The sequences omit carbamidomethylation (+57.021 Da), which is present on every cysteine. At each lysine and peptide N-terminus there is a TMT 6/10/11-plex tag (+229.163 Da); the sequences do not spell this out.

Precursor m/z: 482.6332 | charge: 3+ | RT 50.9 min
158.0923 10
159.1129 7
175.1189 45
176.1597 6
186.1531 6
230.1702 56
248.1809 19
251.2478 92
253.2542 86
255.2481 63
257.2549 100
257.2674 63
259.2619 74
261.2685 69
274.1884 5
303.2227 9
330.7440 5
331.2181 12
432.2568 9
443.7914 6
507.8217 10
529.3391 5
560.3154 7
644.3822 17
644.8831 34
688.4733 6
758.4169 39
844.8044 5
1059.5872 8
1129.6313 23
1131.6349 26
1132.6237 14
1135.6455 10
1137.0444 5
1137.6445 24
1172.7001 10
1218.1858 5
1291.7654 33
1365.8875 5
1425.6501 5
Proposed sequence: TKPTQASVR 0.90
Precursor mass error: +0.7 ppm | Cleavages seen: 6 of 8 | Source protein: CTP synthase (MGAL_10B083996, A0A8B6CP36) | Position in protein: 430-438 | Residues whose order the peaks leave open: P3-T4, A6-S7
Assigned peaks: 230.1702 -> cleaved tag, 175.1189 -> y1, 758.4169 -> y7, 331.2181 -> b1, 507.8217 -> b5 2+, 158.0923 -> y1-NH3, 1172.7001 -> b7, 303.2227 -> a1, 432.2568 -> y4, 560.3154 -> y5, 688.4733 -> b2, 443.7914 -> b4 2+, 274.1884 -> y2

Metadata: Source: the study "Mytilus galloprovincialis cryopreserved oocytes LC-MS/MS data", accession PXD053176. Taxonomy: Mytilus galloprovincialis. Conditions of this sample: material: oocytes; multiplexed conditions: seawater control, DMSO 1.5 M, ethylene glycol 1.5 M, each cryoprotectant with flash freezing or monitored slow freezing; fraction: 7. Proteins were subjected to digestion with trypsin. Spectrometer: LTQ Orbitrap Elite.